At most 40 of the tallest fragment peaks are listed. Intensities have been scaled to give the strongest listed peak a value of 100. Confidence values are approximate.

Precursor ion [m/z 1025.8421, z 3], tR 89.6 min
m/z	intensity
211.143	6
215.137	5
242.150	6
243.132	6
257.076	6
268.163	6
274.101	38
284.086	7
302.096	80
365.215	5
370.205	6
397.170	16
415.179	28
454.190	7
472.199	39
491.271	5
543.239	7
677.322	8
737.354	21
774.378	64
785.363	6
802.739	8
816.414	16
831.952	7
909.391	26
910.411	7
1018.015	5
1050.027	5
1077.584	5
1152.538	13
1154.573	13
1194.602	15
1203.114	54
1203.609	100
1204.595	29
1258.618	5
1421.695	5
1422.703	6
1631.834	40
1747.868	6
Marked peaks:
- y6, 737.354
- y8, 909.391
- y10, 1152.538
- y13, 1421.695
- y15, 1631.834
- y15^2+, 816.414
- y21^2+, 1154.573
- y22^2+, 1203.114
- b2, 302.096
- b3, 415.179
- b4, 472.199
- b5, 543.239
- y22-NH3^2+, 1194.602
- y23-NH3^2+, 1258.618
- b2-H2O, 284.086
- b3-H2O, 397.170
- b4-H2O, 454.190
- b19-NH3^2+, 1018.015
- a2, 274.101
- internal PL, 211.143
- internal EL-CO, 215.137
- internal LGA, 242.150
- internal EL, 243.132
- internal PLG, 268.163
- internal PPLG, 365.215
- internal LGAQ, 370.205
- internal PLGFFD, 677.322
- y22^2+ isotope, 1203.609
- y13 isotope, 1422.703
Leading candidate: D[Carbamidomethyl]ELGAQPPLGFFDPLGLVKDGDQATFDR, 0.15; DE[Carbamidomethyl]LGAQPPLGFFDPLGLVKDGDQATFDR, 0.15; [Carbamidomethyl]-DELGAQPPLGFFDPLGLVKDGDQATFDR, 0.10
Positional isomers that this scan does not fully resolve.

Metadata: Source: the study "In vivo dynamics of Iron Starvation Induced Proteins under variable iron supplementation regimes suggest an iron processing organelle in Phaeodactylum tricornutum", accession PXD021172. Sample origin: Phaeodactylum tricornutum. The sample: material: cells. The enzyme used for digestion was trypsin. The spectra were recorded on Q Exactive Plus.